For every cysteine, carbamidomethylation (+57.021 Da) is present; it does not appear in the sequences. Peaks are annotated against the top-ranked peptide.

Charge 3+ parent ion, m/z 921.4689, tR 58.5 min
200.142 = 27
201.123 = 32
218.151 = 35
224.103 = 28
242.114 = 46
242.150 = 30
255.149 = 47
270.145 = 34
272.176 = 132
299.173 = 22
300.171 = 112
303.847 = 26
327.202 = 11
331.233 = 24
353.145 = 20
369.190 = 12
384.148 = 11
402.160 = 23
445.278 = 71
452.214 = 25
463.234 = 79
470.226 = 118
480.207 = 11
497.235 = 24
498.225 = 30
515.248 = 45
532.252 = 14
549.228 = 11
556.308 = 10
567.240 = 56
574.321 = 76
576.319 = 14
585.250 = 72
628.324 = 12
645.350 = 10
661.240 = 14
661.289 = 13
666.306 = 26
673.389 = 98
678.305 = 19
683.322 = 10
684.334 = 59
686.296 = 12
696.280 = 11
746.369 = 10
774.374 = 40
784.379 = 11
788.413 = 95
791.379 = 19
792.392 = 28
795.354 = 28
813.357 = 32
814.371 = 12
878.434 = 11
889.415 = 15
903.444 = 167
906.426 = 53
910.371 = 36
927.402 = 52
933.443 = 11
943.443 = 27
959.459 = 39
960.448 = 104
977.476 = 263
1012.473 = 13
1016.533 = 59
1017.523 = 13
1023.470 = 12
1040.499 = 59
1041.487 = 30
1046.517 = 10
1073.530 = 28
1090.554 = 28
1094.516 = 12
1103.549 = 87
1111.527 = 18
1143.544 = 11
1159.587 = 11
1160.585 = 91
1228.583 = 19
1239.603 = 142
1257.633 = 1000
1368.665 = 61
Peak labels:
200.142	y2-H2O
201.123	y2-NH3
218.151	y2
224.103	internal PGS-H2O
242.114	internal PGS
242.150	internal LQ
272.176	a2
299.173	internal NAL
300.171	b2
331.233	y3
402.160	internal SENA
445.278	y4
463.234	b3
470.226	internal PGSLD
556.308	y5-H2O
574.321	y5
576.319	b4
585.250	internal PGSLDD
673.389	y6
788.413	y7
792.392	b6
889.415	b7-NH3
903.444	y8
959.459	b8-H2O
960.448	b8-NH3
977.476	b8
1016.533	y9
1073.530	b9-NH3
1090.554	b9
1103.549	y10
1143.544	y11-NH3
1159.587	b10-H2O
1160.585	y11
1257.633	y12
1368.665	y13-NH3
Suggested sequence: WLYLSENALSSLQPGSLDDVENLAK
Estimated probability: 99%
Modifications: none
Elemental formula: C123H192N30O42
Mass error: +1.4 ppm
Share of listed intensity explained: 72%
Backbone bonds with an ion: 17 of 24
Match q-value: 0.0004
Protein match: Chondroadherin (Chad, O55226)
Position in protein: 174-198
Organism: Mus musculus
Order not shown by the fragments: W1-L2, S5-E6, N7-A8, S10-Q13, A24-K25

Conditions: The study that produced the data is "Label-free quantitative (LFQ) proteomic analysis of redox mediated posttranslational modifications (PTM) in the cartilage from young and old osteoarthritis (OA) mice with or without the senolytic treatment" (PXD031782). Organism of origin: Mus musculus. Sample details: strain: C57BL/6; material: knee joint cartilage; health: osteoarthritis (anterior cruciate ligament transection). The proteins underwent trypsin digestion. Instrument | Q Exactive HF.